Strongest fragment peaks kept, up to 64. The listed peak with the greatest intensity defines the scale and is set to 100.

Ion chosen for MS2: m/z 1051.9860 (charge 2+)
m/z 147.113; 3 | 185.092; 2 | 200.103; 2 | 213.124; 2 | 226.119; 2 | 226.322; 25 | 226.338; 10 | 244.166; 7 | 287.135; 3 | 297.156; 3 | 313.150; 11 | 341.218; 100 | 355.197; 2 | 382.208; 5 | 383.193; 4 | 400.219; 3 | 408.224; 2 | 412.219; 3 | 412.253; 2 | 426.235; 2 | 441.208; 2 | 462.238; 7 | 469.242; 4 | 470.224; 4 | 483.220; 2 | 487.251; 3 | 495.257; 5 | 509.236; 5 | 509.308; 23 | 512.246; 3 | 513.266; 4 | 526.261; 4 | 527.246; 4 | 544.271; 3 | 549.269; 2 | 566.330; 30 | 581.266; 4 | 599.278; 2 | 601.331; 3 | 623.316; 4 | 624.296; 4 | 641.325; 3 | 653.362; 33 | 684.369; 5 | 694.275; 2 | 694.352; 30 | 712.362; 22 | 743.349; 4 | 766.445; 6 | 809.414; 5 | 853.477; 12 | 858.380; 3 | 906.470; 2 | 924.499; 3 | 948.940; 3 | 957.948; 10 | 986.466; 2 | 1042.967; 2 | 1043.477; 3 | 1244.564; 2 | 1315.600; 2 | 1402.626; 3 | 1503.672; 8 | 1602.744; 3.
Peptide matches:
1. STPSQVTSAEEKDGHSPMSK: 90%
Calculated monoisotopic mass: 2101.9586 Da | Error: -0.6 ppm | Intensity explained: 12% | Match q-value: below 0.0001 | Precursor neutral mass: 2101.957 Da | Residues the ladder does not order: S1-T2, P3-Q5, G14-H15, P17-S19
What each peak is:
m/z 147.113; 3 y1 | 185.092; 2 none | 200.103; 2 none | 213.124; 2 none | 226.119; 2 none | 226.322; 25 none | 226.338; 10 none | 244.166; 7 none | 287.135; 3 none | 297.156; 3 none | 313.150; 11 none | 341.218; 100 none | 355.197; 2 none | 382.208; 5 none | 383.193; 4 none | 400.219; 3 none | 408.224; 2 none | 412.219; 3 none | 412.253; 2 none | 426.235; 2 none | 441.208; 2 none | 462.238; 7 y4 | 469.242; 4 none | 470.224; 4 none | 483.220; 2 b5-18 | 487.251; 3 none | 495.257; 5 none | 509.236; 5 none | 509.308; 23 none | 512.246; 3 none | 513.266; 4 none | 526.261; 4 none | 527.246; 4 none | 544.271; 3 none | 549.269; 2 y5 | 566.330; 30 none | 581.266; 4 none | 599.278; 2 none | 601.331; 3 none | 623.316; 4 none | 624.296; 4 none | 641.325; 3 none | 653.362; 33 none | 684.369; 5 none | 694.275; 2 none | 694.352; 30 none | 712.362; 22 none | 743.349; 4 y7 | 766.445; 6 none | 809.414; 5 none | 853.477; 12 none | 858.380; 3 y8 | 906.470; 2 none | 924.499; 3 none | 948.940; 3 y18-18^2 | 957.948; 10 y18^2 | 986.466; 2 y9 | 1042.967; 2 none | 1043.477; 3 p-17^2 | 1244.564; 2 y11 | 1315.600; 2 y12 | 1402.626; 3 y13 | 1503.672; 8 y14 | 1602.744; 3 y15.

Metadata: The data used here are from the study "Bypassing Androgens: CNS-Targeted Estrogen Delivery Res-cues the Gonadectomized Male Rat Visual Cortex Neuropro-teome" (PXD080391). The sample was prepared from Rattus norvegicus. Recorded for this sample: strain: Brown Norway; material: visual cortex; treatment: orchiectomy. The proteins had been digested by trypsin. Data were collected on Orbitrap Exploris 480.